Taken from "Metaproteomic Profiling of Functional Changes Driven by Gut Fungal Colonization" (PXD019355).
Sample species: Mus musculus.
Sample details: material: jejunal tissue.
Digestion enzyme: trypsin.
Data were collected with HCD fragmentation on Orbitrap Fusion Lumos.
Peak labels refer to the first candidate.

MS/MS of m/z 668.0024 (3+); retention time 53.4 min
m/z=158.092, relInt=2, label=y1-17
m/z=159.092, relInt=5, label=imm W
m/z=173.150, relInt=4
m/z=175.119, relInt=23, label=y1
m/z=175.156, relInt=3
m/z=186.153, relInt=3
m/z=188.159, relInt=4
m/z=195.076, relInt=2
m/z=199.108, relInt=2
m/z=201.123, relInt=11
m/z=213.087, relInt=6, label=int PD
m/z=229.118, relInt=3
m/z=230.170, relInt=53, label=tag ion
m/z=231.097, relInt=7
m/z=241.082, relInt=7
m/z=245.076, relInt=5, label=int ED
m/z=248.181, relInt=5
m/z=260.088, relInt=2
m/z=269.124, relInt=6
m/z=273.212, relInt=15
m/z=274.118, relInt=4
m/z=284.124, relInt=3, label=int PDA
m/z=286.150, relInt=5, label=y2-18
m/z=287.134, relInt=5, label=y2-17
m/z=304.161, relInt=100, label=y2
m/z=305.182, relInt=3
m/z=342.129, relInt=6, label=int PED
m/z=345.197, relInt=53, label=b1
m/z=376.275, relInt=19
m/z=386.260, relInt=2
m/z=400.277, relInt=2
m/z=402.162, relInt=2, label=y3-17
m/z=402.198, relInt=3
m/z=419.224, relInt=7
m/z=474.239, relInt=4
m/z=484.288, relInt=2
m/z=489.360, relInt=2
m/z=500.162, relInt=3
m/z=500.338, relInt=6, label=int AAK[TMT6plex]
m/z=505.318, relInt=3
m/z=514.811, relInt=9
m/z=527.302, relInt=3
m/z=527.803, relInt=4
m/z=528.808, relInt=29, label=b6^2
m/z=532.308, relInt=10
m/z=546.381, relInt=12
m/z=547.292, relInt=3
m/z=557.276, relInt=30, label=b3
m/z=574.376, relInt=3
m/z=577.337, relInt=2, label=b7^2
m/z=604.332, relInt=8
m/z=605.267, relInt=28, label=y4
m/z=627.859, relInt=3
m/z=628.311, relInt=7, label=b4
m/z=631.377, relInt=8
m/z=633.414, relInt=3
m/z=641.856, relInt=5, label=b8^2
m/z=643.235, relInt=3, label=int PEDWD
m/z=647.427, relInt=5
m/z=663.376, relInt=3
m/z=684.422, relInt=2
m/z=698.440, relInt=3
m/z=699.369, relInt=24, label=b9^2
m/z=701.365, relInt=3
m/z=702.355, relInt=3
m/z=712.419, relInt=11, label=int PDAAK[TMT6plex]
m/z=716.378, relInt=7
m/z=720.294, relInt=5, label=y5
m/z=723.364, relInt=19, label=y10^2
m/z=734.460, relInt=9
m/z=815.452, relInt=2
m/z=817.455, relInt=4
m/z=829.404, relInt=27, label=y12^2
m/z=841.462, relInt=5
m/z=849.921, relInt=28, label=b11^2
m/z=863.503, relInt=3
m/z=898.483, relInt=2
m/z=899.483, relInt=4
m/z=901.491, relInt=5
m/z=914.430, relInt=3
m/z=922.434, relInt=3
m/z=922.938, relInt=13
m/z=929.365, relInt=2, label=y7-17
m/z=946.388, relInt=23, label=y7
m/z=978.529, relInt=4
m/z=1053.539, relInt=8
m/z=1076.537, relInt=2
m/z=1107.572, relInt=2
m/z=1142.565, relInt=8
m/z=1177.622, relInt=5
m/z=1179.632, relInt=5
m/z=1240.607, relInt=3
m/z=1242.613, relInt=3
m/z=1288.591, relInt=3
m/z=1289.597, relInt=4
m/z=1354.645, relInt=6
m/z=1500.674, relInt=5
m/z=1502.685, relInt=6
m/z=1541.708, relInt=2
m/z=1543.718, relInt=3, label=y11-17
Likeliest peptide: [TMT6plex]-DPDAAK[TMT6plex]PEDWDER
Certainty: high
Not ruled out: none
Calculated mass: 2000.9845 Da; Precursor error: +0.4 ppm; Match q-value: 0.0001; Species: Mus musculus